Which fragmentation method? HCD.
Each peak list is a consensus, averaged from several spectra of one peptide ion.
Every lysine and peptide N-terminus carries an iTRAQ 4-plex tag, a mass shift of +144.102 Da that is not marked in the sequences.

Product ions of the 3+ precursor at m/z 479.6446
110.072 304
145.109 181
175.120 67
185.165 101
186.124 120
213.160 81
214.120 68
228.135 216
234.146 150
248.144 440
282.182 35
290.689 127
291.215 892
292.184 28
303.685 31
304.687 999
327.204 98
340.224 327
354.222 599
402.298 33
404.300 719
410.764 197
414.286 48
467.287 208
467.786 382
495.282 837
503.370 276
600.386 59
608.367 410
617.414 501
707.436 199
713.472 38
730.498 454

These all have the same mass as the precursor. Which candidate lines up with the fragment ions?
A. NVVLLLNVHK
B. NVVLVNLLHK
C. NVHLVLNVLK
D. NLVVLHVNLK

C

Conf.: confident, 99%
Fragment matches: 291.215 -> y1 | 404.300 -> y2 | 503.370 -> y3 | 617.414 -> y4 | 730.498 -> y5 | 495.282 -> b3 | 248.144 -> b3^2 | 608.367 -> b4 | 304.687 -> b4^2 | 707.436 -> b5 | 354.222 -> b5^2 | 410.764 -> b6^2 | 467.786 -> b7^2 | 600.386 -> y4-NH3 | 713.472 -> y5-NH3 | 467.287 -> a3 | 185.165 -> internal-LV-CO | 186.124 -> internal-NV-CO | 213.160 -> internal-LV | 214.120 -> internal-NV | 228.135 -> internal-LN | 327.204 -> internal-VLN | 110.072 -> imm(H) | 145.109 -> cleaved tag